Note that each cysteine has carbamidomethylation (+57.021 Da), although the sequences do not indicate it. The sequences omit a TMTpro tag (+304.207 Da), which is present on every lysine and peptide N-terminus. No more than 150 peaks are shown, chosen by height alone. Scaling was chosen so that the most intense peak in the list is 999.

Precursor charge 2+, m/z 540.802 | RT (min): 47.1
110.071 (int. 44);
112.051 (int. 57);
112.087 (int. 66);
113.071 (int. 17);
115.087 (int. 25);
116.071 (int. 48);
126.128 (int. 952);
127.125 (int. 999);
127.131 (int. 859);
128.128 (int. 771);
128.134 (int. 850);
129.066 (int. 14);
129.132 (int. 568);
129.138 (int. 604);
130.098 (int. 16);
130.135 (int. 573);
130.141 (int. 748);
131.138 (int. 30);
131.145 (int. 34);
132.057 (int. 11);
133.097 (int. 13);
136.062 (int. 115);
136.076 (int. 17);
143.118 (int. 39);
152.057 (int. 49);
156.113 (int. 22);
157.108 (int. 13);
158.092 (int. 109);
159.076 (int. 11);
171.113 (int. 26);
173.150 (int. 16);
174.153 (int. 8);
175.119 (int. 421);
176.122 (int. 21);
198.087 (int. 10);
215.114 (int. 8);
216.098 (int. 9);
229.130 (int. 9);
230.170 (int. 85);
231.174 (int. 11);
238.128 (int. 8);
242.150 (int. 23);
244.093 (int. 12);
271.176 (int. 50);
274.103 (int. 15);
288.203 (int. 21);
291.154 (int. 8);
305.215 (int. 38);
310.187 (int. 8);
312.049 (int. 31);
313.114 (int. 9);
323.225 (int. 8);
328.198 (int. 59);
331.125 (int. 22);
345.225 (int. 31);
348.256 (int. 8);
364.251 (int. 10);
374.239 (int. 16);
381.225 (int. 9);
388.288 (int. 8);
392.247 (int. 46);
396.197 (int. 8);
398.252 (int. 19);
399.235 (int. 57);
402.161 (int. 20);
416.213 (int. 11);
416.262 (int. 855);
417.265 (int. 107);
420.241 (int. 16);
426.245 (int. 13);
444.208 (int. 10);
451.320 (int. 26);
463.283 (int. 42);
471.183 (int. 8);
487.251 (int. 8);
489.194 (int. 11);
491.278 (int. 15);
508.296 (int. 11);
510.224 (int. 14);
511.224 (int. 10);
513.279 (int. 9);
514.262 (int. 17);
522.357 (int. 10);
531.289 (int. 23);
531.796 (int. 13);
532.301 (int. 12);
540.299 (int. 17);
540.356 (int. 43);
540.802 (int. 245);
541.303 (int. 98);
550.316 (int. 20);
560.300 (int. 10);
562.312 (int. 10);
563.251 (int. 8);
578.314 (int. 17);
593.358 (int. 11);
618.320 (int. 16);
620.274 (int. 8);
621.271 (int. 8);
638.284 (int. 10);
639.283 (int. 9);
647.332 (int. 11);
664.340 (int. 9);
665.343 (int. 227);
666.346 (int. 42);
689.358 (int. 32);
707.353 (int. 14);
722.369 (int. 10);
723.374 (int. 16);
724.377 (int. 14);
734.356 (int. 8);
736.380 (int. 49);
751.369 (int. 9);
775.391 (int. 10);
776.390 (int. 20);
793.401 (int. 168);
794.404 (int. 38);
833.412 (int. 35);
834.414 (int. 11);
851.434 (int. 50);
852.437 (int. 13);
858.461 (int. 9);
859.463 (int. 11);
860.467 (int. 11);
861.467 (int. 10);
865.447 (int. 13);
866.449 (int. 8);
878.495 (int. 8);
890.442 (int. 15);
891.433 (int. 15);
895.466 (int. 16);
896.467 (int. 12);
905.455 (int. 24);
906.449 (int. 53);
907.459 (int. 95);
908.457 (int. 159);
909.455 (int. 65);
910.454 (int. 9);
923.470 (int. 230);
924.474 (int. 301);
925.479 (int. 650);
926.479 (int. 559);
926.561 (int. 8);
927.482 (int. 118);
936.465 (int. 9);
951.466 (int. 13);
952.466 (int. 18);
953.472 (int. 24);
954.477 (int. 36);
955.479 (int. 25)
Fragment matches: 175.119 y1 +R, 288.203 y2 +I, 345.225 y3 +G, 416.262 y4 +A, 531.289 y5 +D, 618.320 y6 +S, 689.358 y7 +A, 392.247 b1 +S, 463.283 b2 +A, 550.316 b3 +S, 665.343 b4 +D, 736.380 b5 +A, 793.401 b6 +G, 157.108 y1-H2O, 158.092 y1-NH3, 271.176 y2-NH3, 328.198 y3-NH3, 398.252 y4-H2O, 399.235 y4-NH3, 513.279 y5-H2O, 514.262 y5-NH3, 647.332 b4-H2O, 775.391 b6-H2O, 364.251 a1, 540.802 precursor++, 129.066 internal-AG, 143.118 internal-GI-CO, 159.076 internal-AS, 171.113 internal-GI, 242.150 internal-AGI, 244.093 internal-DAG, 274.103 internal-ASD, 331.125 internal-SDAG, 112.087 immonium R-NH3, 305.215 tag ion, 126.128 reporter, 127.125 reporter, 127.131 reporter, 128.128 reporter, 128.134 reporter, 129.132 reporter, 129.138 reporter, 130.135 reporter, 130.141 reporter, 131.138 reporter, 131.145 reporter, 176.122 y1 isotope, 417.265 y4 isotope, 541.303 precursor++ isotope, 666.346 b4 isotope, 794.404 b6 isotope
Putative peptide: SASDAGIR [99%]
Modifications: only the fixed ones | Share of listed intensity explained: 73% | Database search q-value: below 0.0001 | Protein match: SH3 and PX domain-containing protein 2A (SH3PXD2A, Q5TCZ1) | Protein positions: 722-729 | Observed mass: 1079.589 Da

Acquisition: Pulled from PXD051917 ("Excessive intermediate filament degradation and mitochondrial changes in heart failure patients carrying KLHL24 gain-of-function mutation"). Sample species: Homo sapiens. The protein sample was treated with trypsin for digestion. How were the spectra acquired? On Orbitrap Exploris 480, using HCD.